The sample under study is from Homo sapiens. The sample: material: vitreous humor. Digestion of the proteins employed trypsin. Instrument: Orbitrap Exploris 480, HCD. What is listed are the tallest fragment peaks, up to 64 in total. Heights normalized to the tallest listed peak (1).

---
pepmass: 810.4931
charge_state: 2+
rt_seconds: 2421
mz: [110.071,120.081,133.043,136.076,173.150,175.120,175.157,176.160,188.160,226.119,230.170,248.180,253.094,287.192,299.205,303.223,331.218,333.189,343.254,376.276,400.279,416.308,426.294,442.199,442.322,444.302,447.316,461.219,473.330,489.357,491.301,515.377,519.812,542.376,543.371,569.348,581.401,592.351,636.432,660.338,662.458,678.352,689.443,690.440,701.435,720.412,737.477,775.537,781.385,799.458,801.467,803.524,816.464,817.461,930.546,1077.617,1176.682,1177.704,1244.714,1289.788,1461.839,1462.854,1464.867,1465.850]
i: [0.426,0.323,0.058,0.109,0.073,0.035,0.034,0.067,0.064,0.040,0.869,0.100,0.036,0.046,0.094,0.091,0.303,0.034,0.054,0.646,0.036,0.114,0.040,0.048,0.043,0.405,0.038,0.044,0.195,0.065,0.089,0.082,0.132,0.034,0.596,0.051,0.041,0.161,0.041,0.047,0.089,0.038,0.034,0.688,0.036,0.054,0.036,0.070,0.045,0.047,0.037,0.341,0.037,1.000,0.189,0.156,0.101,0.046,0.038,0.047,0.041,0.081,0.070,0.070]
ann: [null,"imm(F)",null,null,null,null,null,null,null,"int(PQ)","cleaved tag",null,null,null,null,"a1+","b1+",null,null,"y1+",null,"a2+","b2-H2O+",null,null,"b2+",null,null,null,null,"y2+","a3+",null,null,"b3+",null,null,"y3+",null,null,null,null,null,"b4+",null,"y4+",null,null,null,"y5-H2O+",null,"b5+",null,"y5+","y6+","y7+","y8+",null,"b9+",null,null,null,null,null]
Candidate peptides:
* (+229.16)-TIVFLPQTDK(+229.16) (99%)
Mods: a TMT 6/10/11-plex tag on the N-terminus and a TMT 6/10/11-plex tag on K10 | Molecular formula: C70[13C]8H128N14[15N]2O20 | Mass error: +1.0 ppm | Intensity explained: 69% | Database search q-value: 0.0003 | Source protein: Prostaglandin-H2 D-isomerase (PTGDS, P41222) | Protein positions: 176-185 | Measured neutral mass: 1618.972 Da | Termini: one end was not made by the enzyme | Order not shown by the fragments: none